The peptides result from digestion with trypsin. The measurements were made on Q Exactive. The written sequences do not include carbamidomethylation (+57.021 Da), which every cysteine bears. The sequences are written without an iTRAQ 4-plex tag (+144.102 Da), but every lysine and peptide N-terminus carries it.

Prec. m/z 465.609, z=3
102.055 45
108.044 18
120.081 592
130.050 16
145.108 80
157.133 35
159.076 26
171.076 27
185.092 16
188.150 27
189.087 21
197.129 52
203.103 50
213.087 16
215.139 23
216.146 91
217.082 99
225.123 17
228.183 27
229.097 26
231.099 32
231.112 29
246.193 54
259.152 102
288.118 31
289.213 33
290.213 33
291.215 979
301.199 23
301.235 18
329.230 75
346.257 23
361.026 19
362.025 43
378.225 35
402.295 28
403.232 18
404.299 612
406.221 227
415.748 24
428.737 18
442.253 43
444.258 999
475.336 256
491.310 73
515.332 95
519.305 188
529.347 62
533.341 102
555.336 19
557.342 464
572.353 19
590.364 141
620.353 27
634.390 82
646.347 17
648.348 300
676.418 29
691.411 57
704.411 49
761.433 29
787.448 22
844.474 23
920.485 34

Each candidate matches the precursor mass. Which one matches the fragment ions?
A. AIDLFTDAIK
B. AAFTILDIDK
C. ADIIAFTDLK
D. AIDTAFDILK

Option A, AIDLFTDAIK. Ion types: b and y; matched: 11 for A, 2 for B, 5 for C and 5 for D.

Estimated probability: 99%
Fragment annotation:
- imm. F, 120.081
- tag ion, 145.108
- a(1), 188.150
- internal TD-CO, 189.087
- b(1), 216.146
- internal TD, 217.082
- internal TDA, 288.118
- y(1), 291.215
- a(2), 301.235
- b(2), 329.230
- y(2), 404.299
- b(3), 444.258
- y(3), 475.336
- a(4), 529.347
- b(4), 557.342
- y(4)-H2O, 572.353
- y(4), 590.364
- a(5), 676.418
- y(5), 691.411
- b(5), 704.411
- b(6)-H2O, 787.448
- b(7), 920.485